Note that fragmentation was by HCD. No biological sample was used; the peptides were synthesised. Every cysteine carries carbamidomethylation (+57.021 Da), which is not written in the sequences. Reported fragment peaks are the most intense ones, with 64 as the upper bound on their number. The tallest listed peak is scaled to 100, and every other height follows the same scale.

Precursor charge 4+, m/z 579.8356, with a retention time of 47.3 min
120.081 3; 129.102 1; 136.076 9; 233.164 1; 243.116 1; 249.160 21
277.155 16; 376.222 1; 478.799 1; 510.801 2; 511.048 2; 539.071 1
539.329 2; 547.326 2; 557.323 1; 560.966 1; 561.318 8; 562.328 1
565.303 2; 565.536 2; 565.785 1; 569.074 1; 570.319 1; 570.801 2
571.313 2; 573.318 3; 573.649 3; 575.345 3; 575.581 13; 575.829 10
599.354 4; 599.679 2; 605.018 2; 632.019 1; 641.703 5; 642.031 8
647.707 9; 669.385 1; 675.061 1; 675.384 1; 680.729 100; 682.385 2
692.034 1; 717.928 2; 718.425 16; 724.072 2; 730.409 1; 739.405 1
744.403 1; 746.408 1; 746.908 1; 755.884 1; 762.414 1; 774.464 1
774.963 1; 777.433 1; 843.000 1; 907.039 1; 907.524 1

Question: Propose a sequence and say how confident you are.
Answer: YLVQQHLDLLHALQERVLK (confidence 99%)

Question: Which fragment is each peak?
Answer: y8 2+ = 478.799, y9 2+ = 547.326, y12 2+ = 717.928, y13 2+ = 774.464, y14 2+ = 843.000, y14 3+ = 562.328, y15 2+ = 907.039, y15 3+ = 605.018, y16 3+ = 647.707, y17 3+ = 680.729, y17 4+ = 510.801, y18 3+ = 718.425, y18 4+ = 539.071, b2 = 277.155, b3 = 376.222, b18 3+ = 724.072, y1-H2O = 129.102, a2 = 249.160, precursor-NH3 4+ = 575.581, imm(Y) = 136.076, y17 4+ iso1 = 511.048, precursor-NH3 4+ iso1 = 575.829, y13 2+ iso1 = 774.963